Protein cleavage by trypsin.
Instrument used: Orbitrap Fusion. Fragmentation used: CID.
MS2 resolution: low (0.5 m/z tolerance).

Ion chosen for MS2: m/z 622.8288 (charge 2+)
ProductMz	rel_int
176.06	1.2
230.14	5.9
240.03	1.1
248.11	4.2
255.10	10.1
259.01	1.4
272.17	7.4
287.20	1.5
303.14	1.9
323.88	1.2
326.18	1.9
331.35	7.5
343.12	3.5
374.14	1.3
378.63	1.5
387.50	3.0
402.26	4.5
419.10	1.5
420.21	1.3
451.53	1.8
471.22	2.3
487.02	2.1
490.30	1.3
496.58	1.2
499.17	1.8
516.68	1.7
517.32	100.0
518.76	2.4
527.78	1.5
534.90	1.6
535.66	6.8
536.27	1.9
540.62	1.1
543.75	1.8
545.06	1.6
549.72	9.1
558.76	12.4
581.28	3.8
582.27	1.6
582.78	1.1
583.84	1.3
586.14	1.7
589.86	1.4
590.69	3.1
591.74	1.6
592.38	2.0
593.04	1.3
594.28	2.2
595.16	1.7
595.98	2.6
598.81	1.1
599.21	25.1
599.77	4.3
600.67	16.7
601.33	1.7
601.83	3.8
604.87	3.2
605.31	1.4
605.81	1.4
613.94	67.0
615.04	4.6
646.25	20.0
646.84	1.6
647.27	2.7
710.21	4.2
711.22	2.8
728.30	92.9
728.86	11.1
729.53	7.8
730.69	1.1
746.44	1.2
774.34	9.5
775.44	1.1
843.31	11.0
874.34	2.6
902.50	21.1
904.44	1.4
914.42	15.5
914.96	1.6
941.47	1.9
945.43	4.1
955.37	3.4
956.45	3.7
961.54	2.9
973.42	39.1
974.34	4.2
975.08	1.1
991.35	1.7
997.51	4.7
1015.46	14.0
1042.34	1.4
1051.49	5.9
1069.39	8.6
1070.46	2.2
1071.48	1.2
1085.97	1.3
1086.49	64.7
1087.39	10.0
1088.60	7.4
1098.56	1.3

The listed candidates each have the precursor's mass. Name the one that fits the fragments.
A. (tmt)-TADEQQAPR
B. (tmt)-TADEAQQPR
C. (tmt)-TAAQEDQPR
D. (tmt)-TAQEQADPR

Option A. The matched b and y ions number 15 for A, 11 for B, 9 for C and 9 for D.

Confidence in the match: 0.99
What each peak is:
b3 517.32
y6 728.30
precursor-18^2 613.94
b7 973.42
y5 599.21
b6 902.50
b4 646.25
y8 914.42
y7 843.31
y2-17 255.10
b5 774.34
b1 331.35
y2 272.17
b2 402.26
b7 13C 974.34
y6-18 710.21
a7 945.43
y5-18 581.28
b7-17 956.45
y3 343.12
b7-18 955.37
y4 471.22
b5 13C 775.44